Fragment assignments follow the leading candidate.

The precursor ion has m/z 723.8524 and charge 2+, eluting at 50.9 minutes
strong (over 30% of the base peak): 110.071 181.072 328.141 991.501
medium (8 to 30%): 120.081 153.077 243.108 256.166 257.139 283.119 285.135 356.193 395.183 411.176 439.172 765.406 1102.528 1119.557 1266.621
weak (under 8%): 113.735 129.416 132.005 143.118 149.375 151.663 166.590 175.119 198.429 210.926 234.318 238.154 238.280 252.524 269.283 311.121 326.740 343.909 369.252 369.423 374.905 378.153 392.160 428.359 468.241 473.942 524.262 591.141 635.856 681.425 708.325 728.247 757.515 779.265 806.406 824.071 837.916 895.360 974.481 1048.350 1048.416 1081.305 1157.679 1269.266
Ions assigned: 110.071 (immonium H); 120.081 (immonium F); 153.077 (a1+); 175.119 (y1+); 181.072 (b1+); 328.141 (b2+); 439.172 (b3-NH3+); 524.262 (y3+); 765.406 (y5+); 974.481 (y7-NH3+); 991.501 (y7+); 1102.528 (y8-NH3+); 1119.557 (y8+); 1266.621 (y9+)
Proposed sequence: (+43.01)-HFQPEIQWYR
Confidence in the match: 0.99
Mods: carbamylation on the N-terminus
Mass error: +4.3 ppm
Matched intensity: 54%
Bond coverage: 6 of 9
Source protein: Myomesin-1 (MYOM1, P52179)
Protein positions: 436-445
Species: Homo sapiens
Observed mass: 1445.690 Da
Residues whose order the peaks leave open: P4-E5, I6-Q7, W8-Y9

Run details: Source organism: Homo sapiens. Peptides were generated by digestion with trypsin. Ions fragmented via HCD.